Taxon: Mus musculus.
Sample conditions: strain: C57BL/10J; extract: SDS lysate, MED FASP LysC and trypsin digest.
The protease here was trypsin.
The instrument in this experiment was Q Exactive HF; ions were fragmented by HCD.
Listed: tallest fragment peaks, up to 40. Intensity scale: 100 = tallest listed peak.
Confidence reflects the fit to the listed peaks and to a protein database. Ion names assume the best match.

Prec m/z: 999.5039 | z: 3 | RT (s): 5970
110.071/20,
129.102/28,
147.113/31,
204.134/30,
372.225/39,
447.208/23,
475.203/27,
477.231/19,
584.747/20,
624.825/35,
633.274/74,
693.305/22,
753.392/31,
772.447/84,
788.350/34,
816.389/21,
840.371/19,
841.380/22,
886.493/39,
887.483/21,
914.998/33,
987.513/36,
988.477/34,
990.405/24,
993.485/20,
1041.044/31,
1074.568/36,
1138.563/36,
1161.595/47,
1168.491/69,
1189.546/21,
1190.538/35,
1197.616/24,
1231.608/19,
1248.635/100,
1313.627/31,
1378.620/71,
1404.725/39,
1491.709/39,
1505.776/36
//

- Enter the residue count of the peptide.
  27 residues.

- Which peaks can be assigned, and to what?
  147.113 y1 +K | 372.225 y3 +PQ | 772.447 y6 +PFR | 886.493 y7 +N | 1074.568 y9 +ST | 1161.595 y10 +S | 1248.635 y11 +S | 624.825 y11(2+) | 1404.725 y13 +GV | 1505.776 y14 +T | 753.392 y14(2+) | 914.998 y17(2+) +PLL | 1041.044 y19(2+) +HD | 1197.616 y22(2+) +NAQ | 475.203 b4 | 788.350 b7 +QNA | 1168.491 b10 +QHD | 584.747 b10(2+) | 633.274 b11(2+) +P | 1378.620 b12 +L | 1491.709 b13 +L | 129.102 y1-H2O | 1231.608 y11-NH3 | 816.389 b15-H2O(2+) | 447.208 a4 | 993.485 prec-H2O(3+) | 110.071 H immonium

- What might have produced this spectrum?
  (pyro)-QFCLQNAQHDPLLTGVSSSTNPFRPQK (probable)

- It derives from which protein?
  Guanine nucleotide-binding protein G(I)/G(S)/G(O) subunit gamma-5 (Gng5, Q80SZ7), residues 37 to 63.

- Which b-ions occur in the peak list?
  b4, b7, b10, b11, b12 and b13.

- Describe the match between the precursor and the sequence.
  The calculated m/z equals 999.4943; accordingly, the error equals +9.6 ppm.

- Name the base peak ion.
  The peak at m/z 1248.635 is assigned to y11, which represents the last 11 residues (SSSTNPFRPQK), charge 1+.